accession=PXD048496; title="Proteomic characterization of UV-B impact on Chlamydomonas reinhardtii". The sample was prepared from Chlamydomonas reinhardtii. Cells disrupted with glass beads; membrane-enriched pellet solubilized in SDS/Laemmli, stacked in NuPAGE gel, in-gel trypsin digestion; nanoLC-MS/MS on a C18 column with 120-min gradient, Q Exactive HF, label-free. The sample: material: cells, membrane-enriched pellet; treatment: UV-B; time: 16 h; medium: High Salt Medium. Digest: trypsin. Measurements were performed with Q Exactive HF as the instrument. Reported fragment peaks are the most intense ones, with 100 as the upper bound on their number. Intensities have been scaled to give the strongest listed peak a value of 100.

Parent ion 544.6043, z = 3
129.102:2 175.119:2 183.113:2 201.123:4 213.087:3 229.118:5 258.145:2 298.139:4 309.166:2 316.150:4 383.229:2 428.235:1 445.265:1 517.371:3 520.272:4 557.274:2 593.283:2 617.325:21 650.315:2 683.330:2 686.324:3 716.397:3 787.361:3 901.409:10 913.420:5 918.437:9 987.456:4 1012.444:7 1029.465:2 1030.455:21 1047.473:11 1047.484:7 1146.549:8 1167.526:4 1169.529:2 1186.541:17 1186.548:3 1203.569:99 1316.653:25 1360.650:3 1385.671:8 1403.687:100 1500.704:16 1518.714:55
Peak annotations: {"y_1+": 175.119, "y_3+": 445.265, "y_7+": 918.437, "y_8+": 1047.484, "y_9+": 1146.549, "y_10+": 1203.569, "y_11+": 1316.653, "y_12+": 1403.687, "y_13+": 1518.714, "b_2+": 229.118, "b_3+": 316.150, "y_3-NH3+": 428.235, "y_4-NH3+": 557.274, "y_5-NH3+": 686.324, "y_7-NH3+": 901.409, "y_8-H2O+": 1029.465, "y_8-NH3+": 1030.455, "y_10-NH3+": 1186.548, "y_10-H2O++": 593.283, "y_11-NH3++": 650.315, "y_12-H2O+": 1385.671, "y_13-H2O+": 1500.704, "b_3-H2O+": 298.139, "b_11-H2O+": 1169.529, "a_2+": 201.123, "internal SIG": 258.145}
Putative IDs:
#1 LDSIGVENTEENRR (prob. 0.99)
Calculated mass: 1630.7911 Da | Error: -0.0 ppm | Explained intensity: 81% | Source protein: Fructose-bisphosphate aldolase 1, chloroplastic (ALDCHL, Q42690) | Residues: 62-75 | Neutral mass: 1630.791 Da | Order not shown by the fragments: N8-E11, N12-R13